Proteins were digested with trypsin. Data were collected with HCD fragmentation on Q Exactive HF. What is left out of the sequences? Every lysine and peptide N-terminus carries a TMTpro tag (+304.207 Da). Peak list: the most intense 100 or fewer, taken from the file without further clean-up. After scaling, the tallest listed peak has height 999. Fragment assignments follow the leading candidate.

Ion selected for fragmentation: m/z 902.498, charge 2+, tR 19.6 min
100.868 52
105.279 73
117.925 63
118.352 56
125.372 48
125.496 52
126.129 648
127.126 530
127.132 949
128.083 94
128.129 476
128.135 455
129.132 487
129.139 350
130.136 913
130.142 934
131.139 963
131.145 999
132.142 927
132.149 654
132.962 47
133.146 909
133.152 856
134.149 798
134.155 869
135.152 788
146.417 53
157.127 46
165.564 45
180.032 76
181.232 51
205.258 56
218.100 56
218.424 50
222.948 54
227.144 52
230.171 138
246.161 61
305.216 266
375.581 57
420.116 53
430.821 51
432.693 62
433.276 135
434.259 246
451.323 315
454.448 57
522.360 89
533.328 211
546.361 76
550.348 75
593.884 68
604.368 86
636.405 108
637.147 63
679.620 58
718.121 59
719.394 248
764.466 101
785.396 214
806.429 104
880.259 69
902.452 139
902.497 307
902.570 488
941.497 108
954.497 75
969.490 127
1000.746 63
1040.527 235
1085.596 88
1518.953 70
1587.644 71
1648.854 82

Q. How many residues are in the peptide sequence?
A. Its length is 11 residues.

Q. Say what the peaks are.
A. y1 451.323, y2 522.360, y3 636.405, y4 764.466, y7 1085.596, b1 434.259, b2 533.328, b3 604.368, b4 719.394, b5 806.429, b6 969.490, b7 1040.527, a6 941.497, p++ 902.497, cleaved tag 305.216, reporter 126.129, reporter 127.126, reporter 127.132, reporter 128.129, reporter 128.135, reporter 129.132, reporter 129.139, reporter 130.136, reporter 130.142, reporter 131.139, reporter 131.145, reporter 132.142, reporter 132.149, reporter 133.146, reporter 133.152, reporter 134.149, reporter 134.155, reporter 135.152

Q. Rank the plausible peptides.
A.
1. EVADSYAQNAK, probability 99%